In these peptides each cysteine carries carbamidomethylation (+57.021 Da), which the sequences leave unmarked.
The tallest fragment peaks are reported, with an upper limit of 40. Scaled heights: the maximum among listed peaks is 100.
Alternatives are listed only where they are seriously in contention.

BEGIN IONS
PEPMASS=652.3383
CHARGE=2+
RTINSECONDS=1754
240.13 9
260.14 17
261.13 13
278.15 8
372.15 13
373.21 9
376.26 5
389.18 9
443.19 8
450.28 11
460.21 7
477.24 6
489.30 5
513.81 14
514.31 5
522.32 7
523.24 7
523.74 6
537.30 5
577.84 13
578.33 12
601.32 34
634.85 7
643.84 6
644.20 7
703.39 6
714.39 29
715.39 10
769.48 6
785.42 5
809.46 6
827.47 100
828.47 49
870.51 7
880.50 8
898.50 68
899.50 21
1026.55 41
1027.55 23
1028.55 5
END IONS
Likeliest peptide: ESRLDLIAQQM 0.99
Modifications: none; Molecular formula: C54H94N16O19S; Monoisotopic mass: 1302.6602 Da; Precursor error: +1.4 ppm; Cleavages seen: 7 of 10; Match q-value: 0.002; Source protein: V-type proton ATPase subunit E 1 (ATP6V1E1, P36543); Location: 197-207; Protein's organism: Homo sapiens; Termini: one end was not made by the enzyme
Assignments:
y2: 278.15
y4: 477.24
y6: 703.39
b3: 373.21
b5: 601.32
b6: 714.39
b7: 827.47
b8: 898.50
b9: 1026.55
b9²⁺: 513.81
b10²⁺: 577.84
y2-H2O: 260.14
y3-NH3: 389.18
y4-NH3: 460.21
b7-H2O: 809.46
b8-H2O: 880.50
a8: 870.51
b6 13C: 715.39
b7 13C: 828.47
b8 13C: 899.50
b9 13C: 1027.55

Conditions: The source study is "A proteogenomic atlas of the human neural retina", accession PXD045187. Species: Homo sapiens. The sample: material: neural retina; clinical group: healthy (no visual impairment). Proteolytic enzyme: chymotrypsin. The spectra were recorded on timsTOF Pro 2. The fragment scans are low resolution (about ±0.5 m/z).